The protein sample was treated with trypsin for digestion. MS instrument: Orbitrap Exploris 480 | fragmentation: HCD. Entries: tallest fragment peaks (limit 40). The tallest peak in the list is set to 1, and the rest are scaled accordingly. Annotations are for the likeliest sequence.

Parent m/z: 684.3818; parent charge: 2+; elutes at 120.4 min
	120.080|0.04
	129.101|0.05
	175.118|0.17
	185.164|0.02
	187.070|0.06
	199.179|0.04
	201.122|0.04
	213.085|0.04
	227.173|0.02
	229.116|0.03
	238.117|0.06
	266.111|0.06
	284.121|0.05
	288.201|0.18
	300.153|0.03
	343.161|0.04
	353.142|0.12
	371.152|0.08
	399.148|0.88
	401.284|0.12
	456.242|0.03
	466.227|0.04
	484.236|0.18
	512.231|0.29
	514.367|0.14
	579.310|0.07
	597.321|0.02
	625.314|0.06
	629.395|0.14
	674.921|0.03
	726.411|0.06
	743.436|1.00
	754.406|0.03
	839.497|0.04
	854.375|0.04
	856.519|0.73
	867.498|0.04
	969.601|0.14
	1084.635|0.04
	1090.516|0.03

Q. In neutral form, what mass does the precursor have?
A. Taking the proton mass 1.00728 off the m/z and then multiplying by 2 gives 1366.749 Da.

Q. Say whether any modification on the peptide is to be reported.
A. Yes. Present: cyclisation to pyroglutamate on the N-terminus.

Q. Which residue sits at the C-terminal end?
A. Arginine, i.e. R.

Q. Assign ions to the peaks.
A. y1 = 175.118, y2 = 288.201, y3 = 401.284, y4 = 514.367, y5 = 629.395, y6 = 743.436, y7 = 856.519, y8 = 969.601, y9 = 1084.635, b2 = 213.085, b3 = 284.121, b4 = 399.148, b5 = 512.231, b6 = 625.314, b8 = 854.375, y6-NH3 = 726.411, y7-NH3 = 839.497, b3-H2O = 266.111, a4 = 371.152, a5 = 484.236, a6 = 597.321, AD internal = 187.070, LI-CO internal = 199.179, DL-CO internal = 201.122, LI internal = 227.173, DL internal = 229.116, ADL internal = 300.153, IND internal = 343.161, DLIN internal = 456.242

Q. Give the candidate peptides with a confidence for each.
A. (-17.03)-QTADLINDLILR
Est. probability: 99%
Alternative assignments: none found

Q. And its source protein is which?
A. Putative homoserine kinase (HMPREF2531_04368, A0A139KVI1, Bacteroides intestinalis), residues 215 to 226 (not unique: other genes encoding it, 6).

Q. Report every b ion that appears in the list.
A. b2, b3, b4, b5, b6 and b8.